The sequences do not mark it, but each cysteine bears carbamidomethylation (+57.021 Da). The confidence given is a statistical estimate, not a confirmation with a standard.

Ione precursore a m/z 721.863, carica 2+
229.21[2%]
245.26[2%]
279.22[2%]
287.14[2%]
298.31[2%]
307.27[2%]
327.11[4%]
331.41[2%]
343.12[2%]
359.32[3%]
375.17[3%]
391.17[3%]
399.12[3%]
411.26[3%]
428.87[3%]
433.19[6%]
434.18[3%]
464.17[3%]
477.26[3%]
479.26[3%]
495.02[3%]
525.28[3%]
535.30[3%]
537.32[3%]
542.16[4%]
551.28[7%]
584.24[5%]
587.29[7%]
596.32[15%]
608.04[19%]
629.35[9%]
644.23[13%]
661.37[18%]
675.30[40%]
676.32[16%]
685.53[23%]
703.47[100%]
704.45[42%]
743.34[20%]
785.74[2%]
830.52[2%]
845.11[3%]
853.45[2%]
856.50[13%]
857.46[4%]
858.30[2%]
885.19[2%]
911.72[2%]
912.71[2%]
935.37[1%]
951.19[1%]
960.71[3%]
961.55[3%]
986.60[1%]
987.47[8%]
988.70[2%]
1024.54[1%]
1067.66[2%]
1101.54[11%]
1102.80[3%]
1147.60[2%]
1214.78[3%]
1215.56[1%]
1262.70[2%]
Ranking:
#1 DIINMLFYHDR[Label:13C(6)] | 0.99
Elemental formula: C59[13C]6H97N17O18S
Calculated mass: 1441.7119 Da
Explained intensity: 25%
Cleavages seen: 9 of 10
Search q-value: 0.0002
Measured neutral mass: 1441.711 Da
Order not fixed by the main ion series: D1-I2
Fragment annotation: y6^2 = 428.87 | y3 = 433.19 | y8^2 = 551.28 | b5 = 587.29 | y4 = 596.32 | y9^2 = 608.04 | y5 = 743.34 | b7-17 = 830.52 | y6 = 856.50 | y6 isotope = 857.46 | y7 = 987.47 | y8 = 1101.54 | b9 = 1147.60 | b10 = 1262.70

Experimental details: Sample organism: Homo sapiens. Affinity purification of GFP-tagged H/ACA RNP proteins (NAF1, NHP2, GAR1) from inducible HEK293 cells with SILAC labelling against control cells without the tagged protein. The aim is to map the interactome and the assembly intermediates of box H/ACA RNPs. Sample conditions: strain: Flp-In T-REx 293; material: cells; time: 3 h induction. Protease for the digest: trypsin. Acquisition instrument: LTQ Orbitrap Elite. Fragments were measured at unit resolution, so match them within 0.5 m/z.